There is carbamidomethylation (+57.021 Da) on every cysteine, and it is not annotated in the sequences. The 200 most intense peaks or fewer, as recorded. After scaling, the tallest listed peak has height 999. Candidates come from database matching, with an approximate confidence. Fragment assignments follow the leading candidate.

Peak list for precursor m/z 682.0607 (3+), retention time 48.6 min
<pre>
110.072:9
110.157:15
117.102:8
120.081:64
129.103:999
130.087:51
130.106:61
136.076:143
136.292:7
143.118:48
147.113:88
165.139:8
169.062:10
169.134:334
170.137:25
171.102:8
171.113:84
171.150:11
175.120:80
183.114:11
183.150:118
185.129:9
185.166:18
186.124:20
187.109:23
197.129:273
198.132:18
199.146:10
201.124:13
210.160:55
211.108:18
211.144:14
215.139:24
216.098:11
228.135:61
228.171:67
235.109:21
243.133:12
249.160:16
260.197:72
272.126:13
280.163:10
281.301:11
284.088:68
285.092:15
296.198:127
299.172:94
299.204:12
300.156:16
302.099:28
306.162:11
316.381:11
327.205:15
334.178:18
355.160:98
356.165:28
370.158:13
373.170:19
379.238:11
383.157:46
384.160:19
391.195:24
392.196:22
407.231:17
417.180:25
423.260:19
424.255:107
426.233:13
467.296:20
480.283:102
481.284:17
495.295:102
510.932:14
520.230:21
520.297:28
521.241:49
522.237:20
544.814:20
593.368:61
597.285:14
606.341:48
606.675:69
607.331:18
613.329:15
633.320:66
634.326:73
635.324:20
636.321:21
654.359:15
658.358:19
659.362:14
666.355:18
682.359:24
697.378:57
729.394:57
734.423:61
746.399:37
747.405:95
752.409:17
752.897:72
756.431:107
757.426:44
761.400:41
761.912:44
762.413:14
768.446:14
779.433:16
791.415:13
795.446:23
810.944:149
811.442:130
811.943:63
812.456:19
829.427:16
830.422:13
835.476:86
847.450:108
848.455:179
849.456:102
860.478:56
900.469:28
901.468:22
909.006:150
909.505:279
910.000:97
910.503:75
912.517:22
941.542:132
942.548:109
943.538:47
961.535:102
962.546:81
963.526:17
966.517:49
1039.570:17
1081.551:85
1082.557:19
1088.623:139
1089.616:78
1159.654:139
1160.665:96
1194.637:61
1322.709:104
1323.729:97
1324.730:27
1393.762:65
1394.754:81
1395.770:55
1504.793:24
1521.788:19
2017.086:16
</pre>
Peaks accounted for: 129.103 is y1-H2O, 909.505 is y16(2+) 13C, 909.006 is y16(2+), 810.944 is y14(2+), 136.076 is imm(Y), 1159.654 is y10, 1088.623 is y9, 941.542 is y8, 811.442 is y14(2+) 13C, 296.198 is internal-VPV, 942.548 is y8 13C, 424.255 is internal-PVVQ, 756.431 is y6, 1322.709 is y11, 480.283 is y4, 495.295 is internal-PVVQA, 910.000 is y16(2+) 13C2, 1160.665 is y10 13C, 299.172 is internal-VQA, 147.113 is y1, 1394.754 is y12 13C, 910.503 is y16(2+) 13C3, 752.897 is y13-NH3(2+), 260.197 is y2, 606.675 is y16(3+) 13C, 228.171 is b2, 1393.762 is y12, 120.081 is imm(F), 811.943 is y14(2+) 13C2, 130.106 is y1-H2O 13C, 593.368 is y5, 697.378 is y12(2+), 860.478 is y15(2+), 210.160 is b2-H2O, 130.087 is y1-NH3, 606.341 is y16(3+), 1504.793 is y13-NH3, 544.814 is y9(2+), 658.358 is internal-PVVQAY, 423.260 is y3, 334.178 is internal-YLG, 481.284 is y4 13C, 327.205 is internal-VVQ, 659.362 is internal-PVVQAY 13C, 211.144 is b2-NH3
Putative peptide: KVPVVQAYAFGKYLGYLK [0.99]
Modifications: none; Molecular formula: C101H154N22O23; Calculated monoisotopic mass: 2043.1557 Da; Source protein: 5'-nucleotidase (NT5E, P21589); Position in protein: 274-291; Precursor neutral mass: 2043.160 Da; Order not fixed by the main ion series: K1-V2, V5-Q6, G11-K12

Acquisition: Organism(s): Homo sapiens. Protease: trypsin. Fragmentation method: HCD.